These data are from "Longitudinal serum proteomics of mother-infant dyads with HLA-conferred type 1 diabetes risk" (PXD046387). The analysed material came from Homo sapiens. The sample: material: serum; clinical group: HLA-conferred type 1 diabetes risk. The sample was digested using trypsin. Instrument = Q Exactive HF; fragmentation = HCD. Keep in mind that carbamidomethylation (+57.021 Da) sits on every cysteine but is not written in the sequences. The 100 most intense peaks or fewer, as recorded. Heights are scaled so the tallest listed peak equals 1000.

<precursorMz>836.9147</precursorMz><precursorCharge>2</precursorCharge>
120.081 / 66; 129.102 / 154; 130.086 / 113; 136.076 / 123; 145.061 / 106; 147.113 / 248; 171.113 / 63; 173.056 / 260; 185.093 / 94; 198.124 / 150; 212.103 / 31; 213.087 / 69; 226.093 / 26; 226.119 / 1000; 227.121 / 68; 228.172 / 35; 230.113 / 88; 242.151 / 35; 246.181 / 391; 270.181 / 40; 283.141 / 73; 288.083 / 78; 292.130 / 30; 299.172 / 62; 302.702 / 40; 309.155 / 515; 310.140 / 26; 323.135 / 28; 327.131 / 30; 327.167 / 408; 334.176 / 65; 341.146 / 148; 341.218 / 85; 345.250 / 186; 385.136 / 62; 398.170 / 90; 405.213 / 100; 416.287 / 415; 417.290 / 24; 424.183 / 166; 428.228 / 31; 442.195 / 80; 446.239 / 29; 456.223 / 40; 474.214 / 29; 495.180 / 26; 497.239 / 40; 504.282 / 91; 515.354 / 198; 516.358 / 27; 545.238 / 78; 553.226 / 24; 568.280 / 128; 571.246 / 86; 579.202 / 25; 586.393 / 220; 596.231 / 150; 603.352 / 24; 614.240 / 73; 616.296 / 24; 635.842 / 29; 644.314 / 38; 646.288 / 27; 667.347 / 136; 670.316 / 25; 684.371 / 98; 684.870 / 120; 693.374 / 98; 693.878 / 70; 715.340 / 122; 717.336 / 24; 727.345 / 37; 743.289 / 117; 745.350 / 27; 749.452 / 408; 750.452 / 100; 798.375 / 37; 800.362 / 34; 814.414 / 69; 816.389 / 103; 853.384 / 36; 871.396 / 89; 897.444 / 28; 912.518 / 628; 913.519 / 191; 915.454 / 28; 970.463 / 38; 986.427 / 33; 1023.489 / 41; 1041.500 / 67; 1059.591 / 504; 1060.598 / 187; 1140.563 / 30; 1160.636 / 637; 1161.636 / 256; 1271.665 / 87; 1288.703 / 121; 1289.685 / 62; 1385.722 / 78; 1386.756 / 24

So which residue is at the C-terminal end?
It is lysine (K).

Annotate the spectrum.
147.113,y1+
246.181,y2+
345.250,y3+
416.287,y4+
515.354,y5+
586.393,y6+
749.452,y7+
912.518,y8+
1059.591,y9+
1160.636,y10+
1288.703,y11+
693.374,y12++
173.056,b1+
288.083,b2+
385.136,b3+
614.240,b5+
129.102,y1-H2O+
130.086,y1-NH3+
228.172,y2-H2O+
1271.665,y11-NH3+
635.842,y11-H2O++
684.371,y12-H2O++
684.870,y12-NH3++
495.180,b4-H2O+
596.231,b5-H2O+
145.061,a1+
171.113,int AV
185.093,int DP-CO
198.124,int PQ-CO
212.103,int QT-H2O
213.087,int DP
226.119,int PQ
230.113,int QT
242.151,int AVA
270.181,int VAV
309.155,int PQT-H2O
327.167,int PQT
334.176,int YAV
341.146,int DPQ
341.218,int AVAV
398.170,int YYA
405.213,int YAVA
442.195,int DPQT
497.239,int YYAV
545.238,int FYYA
800.362,int PQTFYY
120.081,F immonium
136.076,Y immonium
227.121,int PQ iso1
417.290,y4+ iso1
516.358,y5+ iso1
693.878,y12++ iso1
750.452,y7+ iso1
913.519,y8+ iso1
1060.598,y9+ iso1
1161.636,y10+ iso1

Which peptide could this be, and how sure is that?
[Carbamyl]-EDPQTFYYAVAVVK, probability 90%

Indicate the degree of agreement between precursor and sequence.
Theory gives m/z 836.9145; the error is then +0.2 ppm.

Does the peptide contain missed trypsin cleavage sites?
Zero missed sites.

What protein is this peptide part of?
Serotransferrin (TF, P02787), residues 108 to 121.

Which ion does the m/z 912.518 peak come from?
The signal at m/z 912.518 is annotated y8+: the last 8 residues (YYAVAVVK), charge 1+.